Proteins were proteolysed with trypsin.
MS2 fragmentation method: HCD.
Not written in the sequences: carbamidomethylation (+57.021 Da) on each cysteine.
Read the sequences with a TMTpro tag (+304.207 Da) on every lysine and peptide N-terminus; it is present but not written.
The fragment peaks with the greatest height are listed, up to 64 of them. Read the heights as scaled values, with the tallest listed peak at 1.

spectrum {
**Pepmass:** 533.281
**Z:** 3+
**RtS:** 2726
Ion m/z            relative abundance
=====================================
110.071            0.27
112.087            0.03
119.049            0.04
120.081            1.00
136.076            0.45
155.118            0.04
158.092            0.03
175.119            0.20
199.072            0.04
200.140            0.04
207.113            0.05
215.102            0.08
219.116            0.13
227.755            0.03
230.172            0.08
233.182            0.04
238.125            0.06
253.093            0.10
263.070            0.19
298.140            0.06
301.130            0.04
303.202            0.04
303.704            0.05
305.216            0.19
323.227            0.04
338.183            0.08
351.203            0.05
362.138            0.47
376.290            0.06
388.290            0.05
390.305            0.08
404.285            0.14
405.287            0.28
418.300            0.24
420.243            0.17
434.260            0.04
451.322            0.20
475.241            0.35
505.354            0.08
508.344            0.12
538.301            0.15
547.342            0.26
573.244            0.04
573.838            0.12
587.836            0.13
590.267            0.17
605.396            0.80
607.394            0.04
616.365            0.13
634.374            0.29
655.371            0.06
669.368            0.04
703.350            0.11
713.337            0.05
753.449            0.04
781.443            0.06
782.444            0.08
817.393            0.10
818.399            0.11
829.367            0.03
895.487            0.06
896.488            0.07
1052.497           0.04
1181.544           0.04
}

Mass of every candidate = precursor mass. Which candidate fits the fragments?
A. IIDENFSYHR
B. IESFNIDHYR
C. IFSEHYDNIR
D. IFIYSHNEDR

Selected: B, IESFNIDHYR. Per candidate, the matched b and y ions number 4 for A, 12 for B, 4 for C and 2 for D.

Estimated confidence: firm, 99%
Peak labels:
y1+: 175.119
y2+: 338.183
y3+: 475.241
y3++: 238.125
y4+: 590.267
y5+: 703.350
y6+: 817.393
b1+: 418.300
b2+: 547.342
b3+: 634.374
b4+: 781.443
b5+: 895.487
y1-NH3+: 158.092
y4-NH3+: 573.244
b3-H2O+: 616.365
a1+: 390.305
a4+: 753.449
int DH: 253.093
int HY: 301.130
Imm-H: 110.071
Imm-R-NH3: 112.087
Imm-F: 120.081
Imm-Y: 136.076
cleaved tag: 305.216